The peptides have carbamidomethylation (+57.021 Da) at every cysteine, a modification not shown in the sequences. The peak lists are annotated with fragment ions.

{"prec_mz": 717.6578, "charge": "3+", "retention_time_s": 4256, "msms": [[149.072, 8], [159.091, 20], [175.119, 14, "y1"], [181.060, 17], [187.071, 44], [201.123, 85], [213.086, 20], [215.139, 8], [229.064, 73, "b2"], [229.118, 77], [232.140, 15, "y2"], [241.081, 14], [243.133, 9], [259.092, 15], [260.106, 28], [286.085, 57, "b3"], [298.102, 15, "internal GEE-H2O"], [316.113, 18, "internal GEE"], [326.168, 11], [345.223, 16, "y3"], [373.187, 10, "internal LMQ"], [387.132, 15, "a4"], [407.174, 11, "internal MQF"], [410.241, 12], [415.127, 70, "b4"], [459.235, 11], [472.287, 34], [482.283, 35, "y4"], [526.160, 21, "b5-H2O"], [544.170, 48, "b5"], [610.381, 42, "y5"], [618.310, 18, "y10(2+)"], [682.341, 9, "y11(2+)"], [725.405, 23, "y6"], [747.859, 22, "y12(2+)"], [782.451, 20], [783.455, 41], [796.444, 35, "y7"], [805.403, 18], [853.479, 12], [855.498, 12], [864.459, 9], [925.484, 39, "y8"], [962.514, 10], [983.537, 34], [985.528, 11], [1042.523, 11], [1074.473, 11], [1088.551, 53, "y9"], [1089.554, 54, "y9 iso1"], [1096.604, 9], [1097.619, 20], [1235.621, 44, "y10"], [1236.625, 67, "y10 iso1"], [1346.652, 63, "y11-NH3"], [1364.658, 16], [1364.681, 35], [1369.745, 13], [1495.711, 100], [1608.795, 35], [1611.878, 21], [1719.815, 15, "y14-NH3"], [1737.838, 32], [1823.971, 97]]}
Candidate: MN(-17.03)GEELMQFYEADKHLGR
Confidence in the match: 0.70
Neutral mass: 2149.952 Da

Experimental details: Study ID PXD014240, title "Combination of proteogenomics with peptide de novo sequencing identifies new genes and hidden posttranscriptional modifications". The analysed material came from Sordaria macrospora. Conditions of this sample: strain: R19027 (wild type); genotype: wild type; genome: PRJNA391581; material: mycelium; time: 7 days; medium: BMM liquid medium; method: trypsin digestion, pH 8. Proteins were digested with trypsin.